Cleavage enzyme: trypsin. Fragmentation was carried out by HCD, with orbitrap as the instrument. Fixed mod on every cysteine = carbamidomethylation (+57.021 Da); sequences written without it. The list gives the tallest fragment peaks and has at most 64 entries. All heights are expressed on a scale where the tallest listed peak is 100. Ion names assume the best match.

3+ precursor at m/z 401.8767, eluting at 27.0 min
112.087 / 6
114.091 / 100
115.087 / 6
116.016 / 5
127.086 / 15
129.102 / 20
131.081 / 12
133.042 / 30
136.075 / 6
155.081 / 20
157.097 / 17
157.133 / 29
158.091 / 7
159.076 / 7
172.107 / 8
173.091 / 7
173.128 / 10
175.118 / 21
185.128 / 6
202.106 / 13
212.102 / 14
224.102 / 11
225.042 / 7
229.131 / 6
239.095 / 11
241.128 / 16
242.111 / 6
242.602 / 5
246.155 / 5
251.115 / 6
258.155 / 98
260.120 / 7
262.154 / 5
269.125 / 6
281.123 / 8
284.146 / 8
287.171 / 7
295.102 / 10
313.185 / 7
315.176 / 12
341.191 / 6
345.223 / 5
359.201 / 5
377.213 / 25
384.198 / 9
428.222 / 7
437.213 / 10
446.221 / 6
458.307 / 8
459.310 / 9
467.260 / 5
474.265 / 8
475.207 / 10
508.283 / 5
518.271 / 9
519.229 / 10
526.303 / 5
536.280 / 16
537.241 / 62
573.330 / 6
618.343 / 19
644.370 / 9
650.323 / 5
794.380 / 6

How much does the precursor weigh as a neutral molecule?
First m/z − 1.00728, then × 3: 1202.608 Da.

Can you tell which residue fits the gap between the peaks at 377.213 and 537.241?
It works out to 160.028, which fits cysteine (C) with carbamidomethylation (residue mass 160.031).

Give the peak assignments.
  112.09 Imm-R-NH3
  129.10 a2
  133.04 Imm-C(cam)
  157.10 b2
  158.09 y1-NH3
  175.12 y1
  212.10 internal GPG
  224.10 internal PGS-H2O
  242.11 internal PGS
  258.16 y2-H2O
  260.12 y4-H2O^2
  269.13 y4^2
  313.19 b4
  359.20 y3-H2O
  377.21 y3
  437.21 y8-H2O^2
  446.22 y8^2
  467.26 b6
  519.23 y4-H2O
  536.28 b7-H2O
  537.24 y4
  650.32 y5
  794.38 y7

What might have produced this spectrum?
VGVGPGSICTTR - almost certain, 99%

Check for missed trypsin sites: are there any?
Zero missed sites.

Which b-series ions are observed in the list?
b2, b4 and b6.

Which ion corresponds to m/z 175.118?
m/z 175.118 is identified as y1, representing the last residue (R), charge 1+.

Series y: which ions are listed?
y1, y3, y4, y5, y7 and y8.